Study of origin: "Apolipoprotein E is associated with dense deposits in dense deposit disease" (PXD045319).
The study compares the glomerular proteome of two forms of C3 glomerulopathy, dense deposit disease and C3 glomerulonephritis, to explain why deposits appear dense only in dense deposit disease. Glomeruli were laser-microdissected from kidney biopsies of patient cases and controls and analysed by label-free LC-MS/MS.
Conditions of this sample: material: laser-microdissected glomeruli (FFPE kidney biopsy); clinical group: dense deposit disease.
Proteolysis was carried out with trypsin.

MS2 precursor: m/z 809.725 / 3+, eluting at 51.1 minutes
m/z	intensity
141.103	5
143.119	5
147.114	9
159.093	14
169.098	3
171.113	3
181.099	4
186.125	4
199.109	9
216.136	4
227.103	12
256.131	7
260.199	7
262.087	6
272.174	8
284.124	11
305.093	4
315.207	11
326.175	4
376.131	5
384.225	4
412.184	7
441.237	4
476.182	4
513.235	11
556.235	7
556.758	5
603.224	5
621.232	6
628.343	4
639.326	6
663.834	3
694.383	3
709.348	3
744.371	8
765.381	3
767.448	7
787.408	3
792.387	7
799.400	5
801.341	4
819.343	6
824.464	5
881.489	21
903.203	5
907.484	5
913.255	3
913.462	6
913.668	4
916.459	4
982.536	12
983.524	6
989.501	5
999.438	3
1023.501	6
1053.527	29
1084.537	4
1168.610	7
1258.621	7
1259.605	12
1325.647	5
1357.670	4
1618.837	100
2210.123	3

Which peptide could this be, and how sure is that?
  [Carbamidomethyl]-C[Carbamidomethyl]SATGSPTPTLEWTGGPGGQLPAK	90%

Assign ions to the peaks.
147.11,y1
315.21,y3
767.45,y8
384.23,y8 2+
824.46,y9
881.49,y10
982.54,y11
1168.61,y12
2210.12,y23
305.09,b2
376.13,b3
621.23,b6
819.34,b8
1053.53,y22-NH3 2+
603.22,b6-H2O
999.44,b10-H2O
441.24,int PTLE
159.09,imm W

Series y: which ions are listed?
y1, y3, y8, y9, y10, y11, y12 and y23.

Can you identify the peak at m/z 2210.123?
What appears at m/z 2210.123 is y23, namely the last 23 residues (SATGSPTPTLEWTGGPGGQLPAK), charge 1+.